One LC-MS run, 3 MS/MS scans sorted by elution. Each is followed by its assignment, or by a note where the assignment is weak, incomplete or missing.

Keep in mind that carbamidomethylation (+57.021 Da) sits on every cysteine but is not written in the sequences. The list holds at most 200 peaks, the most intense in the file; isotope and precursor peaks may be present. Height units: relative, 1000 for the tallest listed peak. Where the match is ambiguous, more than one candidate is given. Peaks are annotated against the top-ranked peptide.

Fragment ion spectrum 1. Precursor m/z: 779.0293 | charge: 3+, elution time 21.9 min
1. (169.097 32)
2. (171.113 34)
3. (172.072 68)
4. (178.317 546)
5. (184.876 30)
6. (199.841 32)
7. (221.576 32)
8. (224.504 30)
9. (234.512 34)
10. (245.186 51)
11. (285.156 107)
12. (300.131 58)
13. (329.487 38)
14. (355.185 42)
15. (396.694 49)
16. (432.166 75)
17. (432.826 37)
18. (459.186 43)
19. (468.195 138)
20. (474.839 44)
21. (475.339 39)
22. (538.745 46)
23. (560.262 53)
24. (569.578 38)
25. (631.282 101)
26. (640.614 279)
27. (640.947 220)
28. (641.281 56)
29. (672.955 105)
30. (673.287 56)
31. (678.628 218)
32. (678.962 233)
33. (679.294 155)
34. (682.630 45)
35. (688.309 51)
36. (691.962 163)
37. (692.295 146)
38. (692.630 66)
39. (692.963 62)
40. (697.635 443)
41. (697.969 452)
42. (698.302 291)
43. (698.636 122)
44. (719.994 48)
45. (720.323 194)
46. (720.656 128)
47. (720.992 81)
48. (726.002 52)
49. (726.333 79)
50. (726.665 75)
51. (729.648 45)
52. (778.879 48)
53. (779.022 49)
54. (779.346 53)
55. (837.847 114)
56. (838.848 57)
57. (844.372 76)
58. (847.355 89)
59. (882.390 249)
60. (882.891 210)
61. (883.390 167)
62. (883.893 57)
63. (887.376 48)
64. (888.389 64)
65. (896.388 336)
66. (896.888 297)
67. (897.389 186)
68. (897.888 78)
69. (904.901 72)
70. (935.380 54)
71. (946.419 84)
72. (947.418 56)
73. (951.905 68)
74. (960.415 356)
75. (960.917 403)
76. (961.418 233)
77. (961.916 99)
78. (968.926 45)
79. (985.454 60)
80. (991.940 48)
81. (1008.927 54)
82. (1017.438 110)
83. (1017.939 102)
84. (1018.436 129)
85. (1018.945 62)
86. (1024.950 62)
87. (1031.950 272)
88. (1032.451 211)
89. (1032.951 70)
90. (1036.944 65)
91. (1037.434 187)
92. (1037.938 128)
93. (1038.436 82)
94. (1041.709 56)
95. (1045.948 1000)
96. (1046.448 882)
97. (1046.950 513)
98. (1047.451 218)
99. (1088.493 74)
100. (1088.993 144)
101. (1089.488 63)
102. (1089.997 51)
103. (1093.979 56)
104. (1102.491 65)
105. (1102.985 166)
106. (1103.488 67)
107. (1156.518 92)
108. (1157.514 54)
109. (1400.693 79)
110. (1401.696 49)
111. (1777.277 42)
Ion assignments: y2 at 245.19, y13 at 1400.69, b3 at 432.17, b4 at 560.26, b7 at 935.38, b7²⁺ at 468.20, b15²⁺ at 896.39, b16²⁺ at 960.42, b17²⁺ at 1017.44, b18²⁺ at 1045.95, b19²⁺ at 1102.49, b7-H2O²⁺ at 459.19, b14-H2O²⁺ at 837.85, b15-H2O²⁺ at 887.38, b16-NH3²⁺ at 951.91, b17-NH3²⁺ at 1008.93, b18-H2O²⁺ at 1036.94, b18-NH3²⁺ at 1037.43, b19-NH3²⁺ at 1093.98, int NGL at 285.16, int QNG at 300.13, b15²⁺+i at 896.89, b15²⁺+2i at 897.39, b15²⁺+3i at 897.89, b16²⁺+i at 960.92, b16²⁺+2i at 961.42, b16²⁺+3i at 961.92, b17²⁺+i at 1017.94, b17²⁺+2i at 1018.44, b17²⁺+3i at 1018.95, b18-NH3²⁺+i at 1037.94, b18-NH3²⁺+2i at 1038.44, b18²⁺+i at 1046.45, b18²⁺+2i at 1046.95, b18²⁺+3i at 1047.45, b19²⁺+i at 1102.99, b19²⁺+2i at 1103.49, y13+i at 1401.70
Best hit: CRDKQSCPAGERCSVQNGLL
Chance of being right: 0.90
Also possible: none
Theoretical neutral mass: 2334.0627 Da; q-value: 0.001; Protein match: IgGFc-binding protein (FCGBP, Q9Y6R7); Protein's organism: Homo sapiens; Termini: one end was not made by the enzyme

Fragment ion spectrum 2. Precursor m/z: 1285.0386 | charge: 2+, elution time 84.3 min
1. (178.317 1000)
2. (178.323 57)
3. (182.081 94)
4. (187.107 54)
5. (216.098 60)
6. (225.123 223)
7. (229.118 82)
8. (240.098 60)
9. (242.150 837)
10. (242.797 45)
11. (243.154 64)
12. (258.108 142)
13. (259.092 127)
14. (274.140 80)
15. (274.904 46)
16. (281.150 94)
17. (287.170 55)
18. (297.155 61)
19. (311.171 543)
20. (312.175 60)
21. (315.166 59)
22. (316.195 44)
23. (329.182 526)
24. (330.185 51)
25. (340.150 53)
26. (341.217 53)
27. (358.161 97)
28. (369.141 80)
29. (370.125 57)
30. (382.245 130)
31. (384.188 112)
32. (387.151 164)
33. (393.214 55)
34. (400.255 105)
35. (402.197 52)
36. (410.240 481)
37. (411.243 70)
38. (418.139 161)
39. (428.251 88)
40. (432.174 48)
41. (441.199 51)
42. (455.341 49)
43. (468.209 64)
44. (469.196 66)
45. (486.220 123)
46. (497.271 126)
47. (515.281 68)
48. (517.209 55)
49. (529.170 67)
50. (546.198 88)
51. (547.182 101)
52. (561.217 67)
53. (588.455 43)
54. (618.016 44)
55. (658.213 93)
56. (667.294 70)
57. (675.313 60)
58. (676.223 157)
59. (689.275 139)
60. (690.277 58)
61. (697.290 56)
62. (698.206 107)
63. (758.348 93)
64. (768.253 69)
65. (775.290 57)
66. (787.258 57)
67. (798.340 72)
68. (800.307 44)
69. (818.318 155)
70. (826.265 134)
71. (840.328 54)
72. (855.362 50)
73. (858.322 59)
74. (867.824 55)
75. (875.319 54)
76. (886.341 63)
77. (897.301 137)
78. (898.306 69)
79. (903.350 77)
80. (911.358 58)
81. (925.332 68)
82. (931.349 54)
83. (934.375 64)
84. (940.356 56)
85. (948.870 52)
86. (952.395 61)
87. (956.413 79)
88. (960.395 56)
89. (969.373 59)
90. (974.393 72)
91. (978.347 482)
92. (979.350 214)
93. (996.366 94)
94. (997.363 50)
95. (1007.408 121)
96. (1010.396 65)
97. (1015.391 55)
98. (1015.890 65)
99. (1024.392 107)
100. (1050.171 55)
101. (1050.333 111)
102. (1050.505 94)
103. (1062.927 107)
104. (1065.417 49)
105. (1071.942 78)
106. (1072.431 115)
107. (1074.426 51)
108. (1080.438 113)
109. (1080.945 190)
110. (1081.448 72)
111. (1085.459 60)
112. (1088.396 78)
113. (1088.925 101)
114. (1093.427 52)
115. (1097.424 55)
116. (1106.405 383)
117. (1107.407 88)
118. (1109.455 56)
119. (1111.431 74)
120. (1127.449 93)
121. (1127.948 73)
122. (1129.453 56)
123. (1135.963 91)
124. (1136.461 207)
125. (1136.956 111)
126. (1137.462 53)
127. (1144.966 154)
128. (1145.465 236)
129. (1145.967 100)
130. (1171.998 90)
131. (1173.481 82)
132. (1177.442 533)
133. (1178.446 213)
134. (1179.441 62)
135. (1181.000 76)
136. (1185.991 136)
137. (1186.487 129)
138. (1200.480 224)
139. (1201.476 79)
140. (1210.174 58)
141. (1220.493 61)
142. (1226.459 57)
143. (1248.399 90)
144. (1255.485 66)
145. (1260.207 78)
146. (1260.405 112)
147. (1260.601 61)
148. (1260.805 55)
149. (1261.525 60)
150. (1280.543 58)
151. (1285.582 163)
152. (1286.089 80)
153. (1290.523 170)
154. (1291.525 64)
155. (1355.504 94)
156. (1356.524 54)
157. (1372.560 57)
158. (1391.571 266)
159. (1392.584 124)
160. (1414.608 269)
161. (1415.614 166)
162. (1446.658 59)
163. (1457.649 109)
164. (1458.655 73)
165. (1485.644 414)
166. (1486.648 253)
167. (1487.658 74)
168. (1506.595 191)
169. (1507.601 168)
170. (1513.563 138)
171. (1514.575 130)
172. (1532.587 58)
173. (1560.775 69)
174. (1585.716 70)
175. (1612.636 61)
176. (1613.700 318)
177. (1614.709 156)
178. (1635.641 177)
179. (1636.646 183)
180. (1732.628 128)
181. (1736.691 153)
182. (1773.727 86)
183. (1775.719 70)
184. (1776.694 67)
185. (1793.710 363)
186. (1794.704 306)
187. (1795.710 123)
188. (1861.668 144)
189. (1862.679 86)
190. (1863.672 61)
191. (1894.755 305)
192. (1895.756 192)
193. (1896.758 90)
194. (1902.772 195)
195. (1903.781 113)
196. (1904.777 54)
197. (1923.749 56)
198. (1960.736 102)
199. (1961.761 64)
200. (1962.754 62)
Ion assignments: y1 at 182.08, y2 at 281.15, y4 at 561.22, y5 at 689.28, y6 at 818.32, y7 at 978.35, y8 at 1106.41, y9 at 1177.44, y10 at 1290.52, y11 at 1391.57, y12 at 1506.60, y13 at 1635.64, y14 at 1736.69, y15 at 1793.71, y16 at 1894.76, b2 at 242.15, b3 at 329.18, b4 at 428.25, b5 at 515.28, b6 at 675.31, y6-H2O at 800.31, y8-H2O at 1088.40, y15-NH3 at 1776.69, b2-NH3 at 225.12, b3-H2O at 311.17, b4-H2O at 410.24, b5-H2O at 497.27, b7-H2O at 758.35, b12-H2O at 1261.53, a4 at 400.26, int SV at 187.11, int QS at 216.10, int EV at 229.12, int EQ-H2O at 240.10, int EQ at 258.11, int SVS at 274.14, int QSV-H2O at 297.16, int QSV at 315.17, int QSVS at 402.20, int QCE at 418.14, int QCEQ at 546.20, b2+i at 243.15, b3-H2O+i at 312.18, b3+i at 330.19, b4-H2O+i at 411.24, y5+i at 690.28, y7+i at 979.35, y8+i at 1107.41, y9+i at 1178.45, y9+2i at 1179.44, y10+i at 1291.53, y11+i at 1392.58, y12+i at 1507.60, y13+i at 1636.65, y15+i at 1794.70, y15+2i at 1795.71, y16+i at 1895.76, y16+2i at 1896.76
Best hit: IQSVSCTGTEDTLAQCEQEEVY, carrying a sodium ion in place of a proton (+21.982 Da) at an undetermined site
Chance of being right: 0.90
Also possible: none
Protein match: CD5 antigen-like (CD5L, O43866); Protein's organism: Homo sapiens

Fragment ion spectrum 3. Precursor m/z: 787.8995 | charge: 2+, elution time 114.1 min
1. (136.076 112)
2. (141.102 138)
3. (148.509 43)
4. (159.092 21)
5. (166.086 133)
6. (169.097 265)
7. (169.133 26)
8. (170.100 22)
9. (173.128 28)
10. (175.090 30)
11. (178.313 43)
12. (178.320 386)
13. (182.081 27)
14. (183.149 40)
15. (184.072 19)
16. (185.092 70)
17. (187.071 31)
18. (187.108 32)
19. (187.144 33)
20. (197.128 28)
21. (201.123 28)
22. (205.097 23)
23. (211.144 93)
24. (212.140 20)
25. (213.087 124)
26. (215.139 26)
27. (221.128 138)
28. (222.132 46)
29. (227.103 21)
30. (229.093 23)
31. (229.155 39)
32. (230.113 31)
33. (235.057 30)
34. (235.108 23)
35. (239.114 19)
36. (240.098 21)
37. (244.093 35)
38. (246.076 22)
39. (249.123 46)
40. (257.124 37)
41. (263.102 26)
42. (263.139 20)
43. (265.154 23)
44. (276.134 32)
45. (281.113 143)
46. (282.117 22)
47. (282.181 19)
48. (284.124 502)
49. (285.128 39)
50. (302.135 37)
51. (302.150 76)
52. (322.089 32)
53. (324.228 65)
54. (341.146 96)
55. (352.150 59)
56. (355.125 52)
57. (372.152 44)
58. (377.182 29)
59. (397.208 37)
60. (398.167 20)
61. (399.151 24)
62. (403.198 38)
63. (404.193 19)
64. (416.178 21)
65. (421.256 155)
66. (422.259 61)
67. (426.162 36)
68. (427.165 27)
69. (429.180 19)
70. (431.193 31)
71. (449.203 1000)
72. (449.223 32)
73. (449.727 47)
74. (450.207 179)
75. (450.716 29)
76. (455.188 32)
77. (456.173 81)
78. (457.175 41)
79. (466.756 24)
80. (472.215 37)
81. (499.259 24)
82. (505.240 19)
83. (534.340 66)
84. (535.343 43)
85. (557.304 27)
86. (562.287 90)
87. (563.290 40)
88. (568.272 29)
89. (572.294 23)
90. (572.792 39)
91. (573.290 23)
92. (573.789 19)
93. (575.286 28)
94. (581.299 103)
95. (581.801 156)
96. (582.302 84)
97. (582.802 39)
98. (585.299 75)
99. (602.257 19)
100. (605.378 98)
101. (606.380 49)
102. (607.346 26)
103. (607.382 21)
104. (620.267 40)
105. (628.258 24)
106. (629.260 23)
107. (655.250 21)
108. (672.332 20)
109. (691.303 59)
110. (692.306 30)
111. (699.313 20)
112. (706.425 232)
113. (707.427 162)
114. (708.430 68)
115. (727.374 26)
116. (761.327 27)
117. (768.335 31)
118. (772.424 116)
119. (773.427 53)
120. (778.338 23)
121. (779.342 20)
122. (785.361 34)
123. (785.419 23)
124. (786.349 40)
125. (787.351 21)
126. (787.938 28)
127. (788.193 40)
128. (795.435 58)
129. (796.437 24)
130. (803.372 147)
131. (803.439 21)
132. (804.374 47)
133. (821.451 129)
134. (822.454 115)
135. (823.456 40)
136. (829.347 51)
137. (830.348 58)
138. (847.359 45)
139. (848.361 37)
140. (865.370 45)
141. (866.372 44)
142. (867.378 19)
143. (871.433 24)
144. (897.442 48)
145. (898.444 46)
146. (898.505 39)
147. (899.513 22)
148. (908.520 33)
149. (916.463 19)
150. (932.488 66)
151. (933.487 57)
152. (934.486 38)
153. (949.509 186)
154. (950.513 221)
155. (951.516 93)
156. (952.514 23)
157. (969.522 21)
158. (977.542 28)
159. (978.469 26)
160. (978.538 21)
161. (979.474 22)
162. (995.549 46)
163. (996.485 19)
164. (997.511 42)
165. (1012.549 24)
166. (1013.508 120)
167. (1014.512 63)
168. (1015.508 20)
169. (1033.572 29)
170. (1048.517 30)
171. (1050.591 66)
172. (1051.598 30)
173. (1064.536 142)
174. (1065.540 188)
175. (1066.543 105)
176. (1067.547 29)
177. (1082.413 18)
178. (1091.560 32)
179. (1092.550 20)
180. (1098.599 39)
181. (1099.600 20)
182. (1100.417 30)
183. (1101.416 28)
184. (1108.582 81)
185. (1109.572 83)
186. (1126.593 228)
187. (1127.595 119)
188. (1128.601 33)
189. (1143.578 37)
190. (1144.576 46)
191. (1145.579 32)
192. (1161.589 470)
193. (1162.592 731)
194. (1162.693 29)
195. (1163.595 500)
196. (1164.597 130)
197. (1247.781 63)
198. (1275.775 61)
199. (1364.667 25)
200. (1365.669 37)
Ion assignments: y1 at 166.09, y2 at 281.11, y3 at 352.15, y4 at 449.20, y5 at 562.29, y7 at 772.42, b4 at 472.22, b5 at 585.30, b6 at 672.33, b7 at 803.37, b8²⁺ at 450.72, b9 at 1013.51, b10 at 1126.59, y2-H2O at 263.10, y4-H2O at 431.19, b3-NH3 at 341.15, b4-NH3 at 455.19, b5-NH3 at 568.27, b7-H2O at 785.36, b9-NH3 at 996.49, b10-H2O at 1108.58, b10-NH3 at 1109.57, a5 at 557.30, a10 at 1098.60, int LPA at 282.18, int PAD at 284.12, int PLL at 324.23, int LPAD at 397.21, int PLLPAD at 607.35, y2+i at 282.12, int PAD+i at 285.13, y4+i at 450.21, y5+i at 563.29, y7+i at 773.43, b7+i at 804.37, b9+i at 1014.51, b9+2i at 1015.51, a10+i at 1099.60, b10+i at 1127.60, b10+2i at 1128.60
Best hit: NN(+0.98)KNLSMPLLPADF
Chance of being right: 0.70
Also possible: N(+0.98)NKNLSMPLLPADF, probability 0.20
The site of the modification is ambiguous.
Protein match: Heparin cofactor 2 (SERPIND1, P05546); Protein's organism: Homo sapiens

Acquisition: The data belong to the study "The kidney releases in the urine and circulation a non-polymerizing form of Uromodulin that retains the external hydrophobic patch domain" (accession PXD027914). Sampled organism(s): Homo sapiens. Sample details: method: Orbitrap Fusion Lumos, chymotrypsin digest, EThcD. Digestion: chymotrypsin. Peptides were fragmented with HCD.